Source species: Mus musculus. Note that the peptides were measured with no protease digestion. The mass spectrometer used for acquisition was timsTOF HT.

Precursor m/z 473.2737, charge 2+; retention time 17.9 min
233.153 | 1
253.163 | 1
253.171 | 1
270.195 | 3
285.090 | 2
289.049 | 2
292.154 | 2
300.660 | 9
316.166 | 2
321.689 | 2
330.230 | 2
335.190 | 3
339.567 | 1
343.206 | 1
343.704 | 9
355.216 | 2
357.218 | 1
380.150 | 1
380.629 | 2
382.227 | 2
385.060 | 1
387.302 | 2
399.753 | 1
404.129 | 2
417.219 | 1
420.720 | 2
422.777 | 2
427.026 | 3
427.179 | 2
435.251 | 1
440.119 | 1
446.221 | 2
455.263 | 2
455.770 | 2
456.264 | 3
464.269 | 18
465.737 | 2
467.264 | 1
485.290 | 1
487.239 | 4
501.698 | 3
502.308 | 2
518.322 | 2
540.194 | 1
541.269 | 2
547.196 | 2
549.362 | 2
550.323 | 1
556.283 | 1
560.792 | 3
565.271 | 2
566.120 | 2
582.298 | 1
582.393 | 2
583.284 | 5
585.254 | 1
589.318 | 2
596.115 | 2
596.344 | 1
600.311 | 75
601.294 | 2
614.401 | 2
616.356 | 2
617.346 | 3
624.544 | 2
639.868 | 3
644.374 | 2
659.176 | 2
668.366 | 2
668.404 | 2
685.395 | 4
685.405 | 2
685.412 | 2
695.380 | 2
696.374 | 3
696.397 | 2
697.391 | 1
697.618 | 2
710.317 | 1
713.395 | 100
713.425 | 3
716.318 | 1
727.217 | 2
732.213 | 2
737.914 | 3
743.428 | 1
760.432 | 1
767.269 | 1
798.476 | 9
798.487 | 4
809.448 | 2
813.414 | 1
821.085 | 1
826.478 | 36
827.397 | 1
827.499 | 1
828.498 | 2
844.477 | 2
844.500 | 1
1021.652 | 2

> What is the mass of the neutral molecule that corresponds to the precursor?
By the relation M = (m/z − 1.00728) × 2, M is 944.533 Da.

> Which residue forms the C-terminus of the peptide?
T (threonine).

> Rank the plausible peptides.
LRSQDLLT, probability 98%

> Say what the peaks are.
713.395 b6+, 600.311 b5+, 826.478 b7+, 464.269 parent-H2O++, 300.660 b5++, 583.284 b5-NH3+, 798.487 a7+, 270.195 b2+, 696.374 b6-NH3+, 685.405 a6+, 589.318 y5+, 809.448 b7-NH3+, 695.380 b6-H2O+, 467.264 b4-H2O+, 357.218 b3+, 233.153 y2+, 582.298 b5-H2O+, 253.163 b2-NH3+, 485.290 b4+

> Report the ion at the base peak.
Assignment for m/z 713.395: b6+, i.e. the first 6 residues (LRSQDL), charge 1+.

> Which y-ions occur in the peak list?
y2 and y5.

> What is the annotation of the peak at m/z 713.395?
Ion b6+ is the peak at m/z 713.395: the first 6 residues (LRSQDL), charge 1+.

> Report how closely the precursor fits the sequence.
A theoretical m/z of 473.2718 puts the error at +4.0 ppm.